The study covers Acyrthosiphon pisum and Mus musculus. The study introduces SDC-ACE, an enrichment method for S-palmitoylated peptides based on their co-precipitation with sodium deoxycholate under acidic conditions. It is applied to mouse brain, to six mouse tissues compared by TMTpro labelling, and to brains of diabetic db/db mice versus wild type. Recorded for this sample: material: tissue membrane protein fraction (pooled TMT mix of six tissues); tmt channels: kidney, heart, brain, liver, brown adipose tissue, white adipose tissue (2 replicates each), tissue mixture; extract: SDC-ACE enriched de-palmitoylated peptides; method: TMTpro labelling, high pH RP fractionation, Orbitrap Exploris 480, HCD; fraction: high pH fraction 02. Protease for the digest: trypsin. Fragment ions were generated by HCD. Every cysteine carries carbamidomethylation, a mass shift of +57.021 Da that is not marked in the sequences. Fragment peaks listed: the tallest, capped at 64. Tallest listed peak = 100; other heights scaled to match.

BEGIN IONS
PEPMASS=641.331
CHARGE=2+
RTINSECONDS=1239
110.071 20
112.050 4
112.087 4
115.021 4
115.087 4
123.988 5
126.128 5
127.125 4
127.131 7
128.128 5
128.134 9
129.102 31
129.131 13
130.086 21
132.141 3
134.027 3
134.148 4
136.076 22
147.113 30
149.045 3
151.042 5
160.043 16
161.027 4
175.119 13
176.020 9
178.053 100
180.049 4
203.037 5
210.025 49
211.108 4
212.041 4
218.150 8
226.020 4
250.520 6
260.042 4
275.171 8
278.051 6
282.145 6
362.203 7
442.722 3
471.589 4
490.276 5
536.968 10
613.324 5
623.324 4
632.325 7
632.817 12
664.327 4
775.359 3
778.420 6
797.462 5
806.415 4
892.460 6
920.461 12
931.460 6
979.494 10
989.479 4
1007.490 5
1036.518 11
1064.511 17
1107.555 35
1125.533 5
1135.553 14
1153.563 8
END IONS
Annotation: y1 147.113; y2 218.150; y3 275.171; y4 362.203; y7 664.327; b4 490.276; b7 806.415; b8 920.461; b9 1007.490; b10 1064.511; b11 1135.553; y1-H2O 129.102; y1-NH3 130.086; y8-NH3 775.359; y9-NH3 931.460; b9-H2O 989.479; a7 778.420; a8 892.460; a9 979.494; a10 1036.518; a11 1107.555; prec-H2O²⁺ 632.325; prec-NH3²⁺ 632.817; immonium R-NH3 112.087; immonium Y 136.076
ID: YGIRQSTNSGAK
Match probability: 0.99
Next best: none found
Mods: none
Chemical formula: C53H88N18O19
Calculated monoisotopic mass: 1280.6473 Da
Share of listed intensity explained: 44%
Cleavages seen: 7 of 11
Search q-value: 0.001
Source protein: Junctophilin-2 (Jph2, Q9ET78)
Protein positions: 94-105
Precursor neutral mass: 1280.647 Da
Stretches of unproven order: Y1-R4, S6-T7